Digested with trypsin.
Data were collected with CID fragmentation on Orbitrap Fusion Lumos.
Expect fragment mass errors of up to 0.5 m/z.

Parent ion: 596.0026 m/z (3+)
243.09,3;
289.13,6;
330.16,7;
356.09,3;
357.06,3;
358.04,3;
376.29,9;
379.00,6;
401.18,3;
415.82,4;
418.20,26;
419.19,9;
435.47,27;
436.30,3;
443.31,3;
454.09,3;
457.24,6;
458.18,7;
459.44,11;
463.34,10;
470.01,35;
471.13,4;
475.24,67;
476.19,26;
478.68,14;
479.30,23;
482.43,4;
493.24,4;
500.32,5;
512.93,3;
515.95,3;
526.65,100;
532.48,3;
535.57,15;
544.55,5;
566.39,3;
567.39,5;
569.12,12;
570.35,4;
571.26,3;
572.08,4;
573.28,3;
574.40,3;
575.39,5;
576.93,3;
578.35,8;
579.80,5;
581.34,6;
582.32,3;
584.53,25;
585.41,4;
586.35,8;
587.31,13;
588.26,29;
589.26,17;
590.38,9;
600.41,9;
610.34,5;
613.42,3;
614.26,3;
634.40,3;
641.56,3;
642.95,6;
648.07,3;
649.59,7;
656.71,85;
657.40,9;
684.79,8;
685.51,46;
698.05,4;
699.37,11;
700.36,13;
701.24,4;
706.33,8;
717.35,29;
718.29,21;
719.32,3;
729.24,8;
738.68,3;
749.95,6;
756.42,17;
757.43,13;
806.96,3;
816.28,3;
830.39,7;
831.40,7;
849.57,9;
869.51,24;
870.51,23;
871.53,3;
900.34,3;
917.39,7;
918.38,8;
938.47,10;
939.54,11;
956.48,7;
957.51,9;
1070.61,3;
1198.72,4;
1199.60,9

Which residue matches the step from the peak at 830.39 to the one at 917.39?
Gap 87.00: serine (S), residue mass 87.03.

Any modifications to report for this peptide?
The answer is yes: a TMT 6/10/11-plex tag on the N-terminus.

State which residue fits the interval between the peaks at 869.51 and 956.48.
The gap equals 86.97 and corresponds to serine (S), which has a residue mass of 87.03.

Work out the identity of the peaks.
526.65 b9-H2O++
656.71 b11++
475.24 y4+
470.01 b8-H2O++
717.35 y6+
588.26 y5+
435.47 b7++
476.19 y4+ isotope
418.20 y3+
869.51 b7+
756.42 b6+
478.68 b8++
700.36 y6-NH3+
699.37 b5+
459.44 y8++
419.19 y3+ isotope
684.79 b12++
586.35 b4+
830.39 y7+
917.39 y8+
956.48 b8+
289.13 y2+
457.24 y4-H2O+
701.24 y6-NH3+ isotope
415.82 y7++
1198.72 b10+
515.95 y9++
401.18 y3-NH3+

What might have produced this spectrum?
1. (+229.16)-LDGALGLSLEIGENR, 99%

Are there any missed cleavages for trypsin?
There are none.

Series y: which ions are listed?
y2, y3, y4, y5, y6, y7, y8 and y9.